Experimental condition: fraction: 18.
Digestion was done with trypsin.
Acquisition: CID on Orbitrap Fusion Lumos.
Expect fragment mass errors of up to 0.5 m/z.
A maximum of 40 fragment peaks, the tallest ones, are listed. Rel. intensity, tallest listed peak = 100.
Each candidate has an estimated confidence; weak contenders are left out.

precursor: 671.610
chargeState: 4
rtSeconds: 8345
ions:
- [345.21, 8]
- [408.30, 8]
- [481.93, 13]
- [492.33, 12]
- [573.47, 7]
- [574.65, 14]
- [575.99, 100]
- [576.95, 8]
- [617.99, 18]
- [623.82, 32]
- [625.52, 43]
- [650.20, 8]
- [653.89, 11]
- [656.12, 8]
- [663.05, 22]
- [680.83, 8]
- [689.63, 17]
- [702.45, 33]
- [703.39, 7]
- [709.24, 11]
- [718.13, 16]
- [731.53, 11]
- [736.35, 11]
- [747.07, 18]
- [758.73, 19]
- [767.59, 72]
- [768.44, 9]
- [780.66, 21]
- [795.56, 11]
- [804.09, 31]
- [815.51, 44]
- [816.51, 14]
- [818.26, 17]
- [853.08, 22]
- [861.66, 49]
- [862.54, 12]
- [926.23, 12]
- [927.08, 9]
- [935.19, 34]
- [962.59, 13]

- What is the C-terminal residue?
  Arginine (R).

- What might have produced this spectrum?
  [TMT6plex]-VIMELFDNDQVGK[TMT6plex]DEFLGR (almost certain, 99%)

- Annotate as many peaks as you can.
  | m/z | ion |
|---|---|
| 345.21 | y3 |
| 492.33 | y4 |
| 736.35 | y6 |
| 575.99 | y8++ |
| 625.52 | y9++ |
| 689.63 | y10++ |
| 747.07 | y11++ |
| 804.09 | y12++ |
| 861.66 | y13++ |
| 935.19 | y14++ |
| 623.82 | y14+++ |
| 573.47 | b3 |
| 702.45 | b4 |
| 815.51 | b5 |
| 408.30 | b5++ |
| 962.59 | b6 |
| 653.89 | b9++ |
| 718.13 | b10++ |
| 767.59 | b11++ |
| 703.39 | b4 isotope |
| 816.51 | b5 isotope |

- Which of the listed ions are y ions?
  y3, y4, y6, y8, y9, y10, y11, y12, y13 and y14.